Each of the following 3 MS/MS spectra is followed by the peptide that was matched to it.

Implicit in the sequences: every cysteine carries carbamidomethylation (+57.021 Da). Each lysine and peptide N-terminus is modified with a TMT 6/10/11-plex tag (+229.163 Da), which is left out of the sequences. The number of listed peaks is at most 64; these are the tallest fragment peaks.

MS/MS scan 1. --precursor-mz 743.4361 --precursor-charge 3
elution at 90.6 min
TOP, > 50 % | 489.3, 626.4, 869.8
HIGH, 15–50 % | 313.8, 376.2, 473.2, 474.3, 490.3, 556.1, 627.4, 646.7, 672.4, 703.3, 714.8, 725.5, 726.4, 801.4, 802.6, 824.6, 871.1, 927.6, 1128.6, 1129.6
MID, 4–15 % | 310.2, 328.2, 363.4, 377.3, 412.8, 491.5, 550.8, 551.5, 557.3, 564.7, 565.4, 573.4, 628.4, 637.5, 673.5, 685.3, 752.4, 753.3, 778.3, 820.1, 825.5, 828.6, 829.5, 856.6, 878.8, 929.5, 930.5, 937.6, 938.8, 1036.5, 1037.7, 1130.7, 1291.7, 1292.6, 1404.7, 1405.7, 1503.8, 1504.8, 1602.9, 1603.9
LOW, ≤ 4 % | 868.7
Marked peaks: y1 376.2; y2 489.3; y3 626.4; y3++ 313.8; y4 725.5; y4++ 363.4; y5 824.6; y5++ 412.8; y6 937.6; y7++ 550.8; y10++ 714.8; y12++ 828.6; b3 573.4; b4 672.4; b5 801.4; b8 1128.6; b8++ 564.7; b9 1291.7; b9++ 646.7; b10 1404.7; b10++ 703.3; b11 1503.8; b11++ 752.4; b12 1602.9; b8-H2O++ 556.1; b9-H2O++ 637.5; y1 isotope 377.3; y2 isotope 490.3; y3 isotope 627.4; b4 isotope 673.5; y4 isotope 726.4; b5 isotope 802.6; y5 isotope 825.5; b8 isotope 1129.6
Shortlist:
1) TELVEPTEYLVVHLK (0.99)
Precursor error: -0.2 ppm | Explained intensity: 61% | Bond coverage: 10 of 14 | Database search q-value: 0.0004 | Taxon: Homo sapiens

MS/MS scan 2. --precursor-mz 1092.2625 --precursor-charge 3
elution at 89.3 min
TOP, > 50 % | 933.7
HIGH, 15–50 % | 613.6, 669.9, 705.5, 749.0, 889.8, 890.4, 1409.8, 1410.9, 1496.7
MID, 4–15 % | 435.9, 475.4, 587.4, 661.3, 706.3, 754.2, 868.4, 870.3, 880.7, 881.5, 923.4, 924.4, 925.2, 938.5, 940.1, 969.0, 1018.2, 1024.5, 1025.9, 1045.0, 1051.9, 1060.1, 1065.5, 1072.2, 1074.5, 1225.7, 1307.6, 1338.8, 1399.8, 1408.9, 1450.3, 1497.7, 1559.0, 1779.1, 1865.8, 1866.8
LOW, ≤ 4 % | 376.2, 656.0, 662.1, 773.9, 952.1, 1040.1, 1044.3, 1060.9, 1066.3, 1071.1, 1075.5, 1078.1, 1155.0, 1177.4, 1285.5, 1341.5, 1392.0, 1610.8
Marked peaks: y1 376.2; y2 475.4; y4 661.3; y6 923.4; y7 1024.5; y10 1399.8; y11 1496.7; y11++ 749.0; y12 1610.8; y15 1865.8; y15++ 933.7; y16++ 969.0; y17++ 1025.9; b1 587.4; b4++ 435.9; b7 1225.7; b7++ 613.6; b8 1338.8; b8++ 669.9; b9 1409.8; b9++ 705.5; b13 1779.1; b13++ 890.4; b14++ 938.5; b20++ 1307.6; b23++ 1450.3; y15-H2O++ 924.4; b16-H2O++ or b16-NH3++ 1051.9; b9 isotope 1410.9; y11 isotope 1497.7; y15 isotope 1866.8
Shortlist:
1) KPADLQNLAPGTNPPFMTFDGEVK (0.99)
Precursor error: -0.6 ppm | Explained intensity: 77% | Bond coverage: 13 of 23 | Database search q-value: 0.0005 | Taxon: Homo sapiens

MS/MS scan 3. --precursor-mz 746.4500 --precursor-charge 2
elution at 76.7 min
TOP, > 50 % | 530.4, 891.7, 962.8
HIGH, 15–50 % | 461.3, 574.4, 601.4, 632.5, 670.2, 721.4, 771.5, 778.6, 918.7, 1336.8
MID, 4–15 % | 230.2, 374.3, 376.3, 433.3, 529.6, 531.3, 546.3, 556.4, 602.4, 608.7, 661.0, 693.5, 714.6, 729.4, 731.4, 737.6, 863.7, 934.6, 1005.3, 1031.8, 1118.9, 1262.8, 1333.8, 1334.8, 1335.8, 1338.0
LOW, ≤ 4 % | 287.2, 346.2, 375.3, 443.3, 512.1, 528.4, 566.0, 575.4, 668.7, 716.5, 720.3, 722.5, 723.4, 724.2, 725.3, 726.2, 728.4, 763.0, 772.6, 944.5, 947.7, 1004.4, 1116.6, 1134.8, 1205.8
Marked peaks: y1 376.3; y3 530.4; y4 601.4; y5 714.6; y6 771.5; y7 918.7; y9 1118.9; y10 1205.8; b1 287.2; b2 374.3; b3 461.3; b4 574.4; b5 721.4; b6 778.6; b7 891.7; b8 962.8; b10 1116.6; b3-H2O 443.3; b4-H2O 556.4; a2 346.2; a4 546.3; a5 693.5; a8 934.6; y2 or a3 433.3; prec-H2O++ 737.6; y3 isotope 531.3; b4 isotope 575.4; y4 isotope 602.4; b5 isotope 722.5; y6 isotope 772.6
Shortlist:
1) GSSIFGLAPGK (0.99)
Precursor error: -0.5 ppm | Explained intensity: 74% | Bond coverage: 9 of 10 | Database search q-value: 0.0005

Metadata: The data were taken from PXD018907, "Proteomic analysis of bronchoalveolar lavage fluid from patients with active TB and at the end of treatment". The sample comes from Homo sapiens. The digest was prepared with trypsin. The fragmentation method was CID, and the measurements were made on Orbitrap Fusion Lumos. MS2 resolution: low (0.5 m/z tolerance).